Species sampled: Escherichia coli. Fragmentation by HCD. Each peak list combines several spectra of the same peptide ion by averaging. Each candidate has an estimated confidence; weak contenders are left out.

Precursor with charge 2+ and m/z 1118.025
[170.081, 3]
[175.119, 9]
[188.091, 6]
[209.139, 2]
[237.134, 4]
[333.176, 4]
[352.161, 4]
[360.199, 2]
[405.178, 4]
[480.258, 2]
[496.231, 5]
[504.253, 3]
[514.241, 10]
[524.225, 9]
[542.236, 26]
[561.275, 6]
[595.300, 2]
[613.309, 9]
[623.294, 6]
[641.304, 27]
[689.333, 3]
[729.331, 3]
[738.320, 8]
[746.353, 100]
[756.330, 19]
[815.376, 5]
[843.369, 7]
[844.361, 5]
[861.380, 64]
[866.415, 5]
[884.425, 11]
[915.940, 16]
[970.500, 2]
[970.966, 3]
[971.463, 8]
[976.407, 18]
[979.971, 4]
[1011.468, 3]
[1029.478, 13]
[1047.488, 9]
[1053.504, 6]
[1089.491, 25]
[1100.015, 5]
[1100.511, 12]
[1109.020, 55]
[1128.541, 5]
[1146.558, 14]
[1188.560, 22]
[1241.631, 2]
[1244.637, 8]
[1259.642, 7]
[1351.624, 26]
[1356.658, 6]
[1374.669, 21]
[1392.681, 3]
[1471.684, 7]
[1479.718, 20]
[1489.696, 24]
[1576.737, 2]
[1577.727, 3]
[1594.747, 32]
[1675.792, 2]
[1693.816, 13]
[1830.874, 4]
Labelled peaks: 175.119 [y1 +R] | 360.199 [y3 +GQ] | 504.253 [y5 +GS] | 561.275 [y6 +G] | 689.333 [y7 +Q] | 746.353 [y8 +G] | 861.380 [y9 +N(deam)] | 976.407 [y10 +D] | 1089.491 [y11 +L] | 1188.560 [y12 +V] | 1351.624 [y13 +Y] | 1479.718 [y14 +K] | 1594.747 [y15 +D] | 1693.816 [y16 +V] | 1830.874 [y17 +H] | 915.940 [y17 2+] | 979.971 [y18 2+ +Q] | 1053.504 [y19 2+ +F] | 405.178 [b3 +EFQ] | 542.236 [b4 +H] | 641.304 [b5 +V] | 756.330 [b6 +D] | 884.425 [b7 +K] | 1047.488 [b8 +Y] | 1146.558 [b9 +V] | 1259.642 [b10 +L] | 1374.669 [b11 +D] | 1489.696 [b12 +N(deam)] | 729.331 [y8-NH3] | 843.369 [y9-H2O] | 844.361 [y9-NH3] | 1576.737 [y15-H2O] | 1577.727 [y15-NH3] | 1675.792 [y16-H2O] | 970.966 [y18-H2O 2+] | 971.463 [y18-NH3 2+] | 524.225 [b4-H2O] | 623.294 [b5-H2O] | 738.320 [b6-H2O] | 1029.478 [b8-H2O] | 1128.541 [b9-H2O] | 1241.631 [b10-H2O] | 1356.658 [b11-H2O] | 1471.684 [b12-H2O] | 514.241 [a4] | 613.309 [a5] | 1109.020 [parent-H2O 2+] | 209.139 [internal-HV-CO] | 237.134 [internal-HV] | 352.161 [internal-HVD] | 480.258 [internal-HVDK]
Sequence: EFQHVDKYVLDN(deam)GQGGSGQR 0.99
Mods: deamidation on N12 | Chemical formula: C95H143N29O34 | Calculated mass: 2234.0352 Da | Protein: Tryptophan biosynthesis protein TrpCF (trpC, P00909)